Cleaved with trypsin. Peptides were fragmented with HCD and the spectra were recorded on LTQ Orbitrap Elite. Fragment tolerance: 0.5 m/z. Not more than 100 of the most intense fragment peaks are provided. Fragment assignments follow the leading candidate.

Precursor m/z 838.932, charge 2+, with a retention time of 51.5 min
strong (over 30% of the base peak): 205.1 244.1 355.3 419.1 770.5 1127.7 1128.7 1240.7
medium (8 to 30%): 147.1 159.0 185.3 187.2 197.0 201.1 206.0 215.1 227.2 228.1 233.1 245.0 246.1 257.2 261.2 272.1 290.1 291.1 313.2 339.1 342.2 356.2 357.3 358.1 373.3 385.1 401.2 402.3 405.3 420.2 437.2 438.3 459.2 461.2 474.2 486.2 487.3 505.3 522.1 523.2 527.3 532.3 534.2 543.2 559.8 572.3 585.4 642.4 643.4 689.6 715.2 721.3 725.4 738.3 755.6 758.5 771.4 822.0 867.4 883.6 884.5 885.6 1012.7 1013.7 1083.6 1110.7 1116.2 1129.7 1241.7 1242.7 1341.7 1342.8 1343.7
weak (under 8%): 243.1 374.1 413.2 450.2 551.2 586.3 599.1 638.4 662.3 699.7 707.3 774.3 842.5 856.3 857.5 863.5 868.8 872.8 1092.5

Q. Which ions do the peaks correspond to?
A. 147.1 [y1 +K], 244.1 [y2 +P], 373.3 [y3 +E], 486.2 [y4 +L], 585.4 [y5 +V], 770.5 [y7 +NA], 883.6 [y8 +L], 1012.7 [y9 +E], 1127.7 [y10 +D], 1240.7 [y11 +L], 1341.7 [y12 +T], 205.1 [b2 +FG], 437.2 [b4 +MT], 1092.5 [b10], 227.2 [y2-NH3], 355.3 [y3-H2O], 638.4 [y6-H2O], 662.3 [y12-H2O^2+], 187.2 [b2-H2O], 419.1 [b4-H2O], 532.3 [b5-H2O], 374.1 [y3 isotope], 420.2 [b4-H2O isotope], 586.3 [y5 isotope], 771.4 [y7 isotope], 884.5 [y8 isotope], 1013.7 [y9 isotope], 1128.7 [y10 isotope], 1241.7 [y11 isotope], 1342.8 [y12 isotope]

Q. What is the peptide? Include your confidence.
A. {"FGMTLDELNAVLEPK": "99%"}

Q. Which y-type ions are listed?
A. y1, y2, y3, y4, y5, y7, y8, y9, y10, y11 and y12.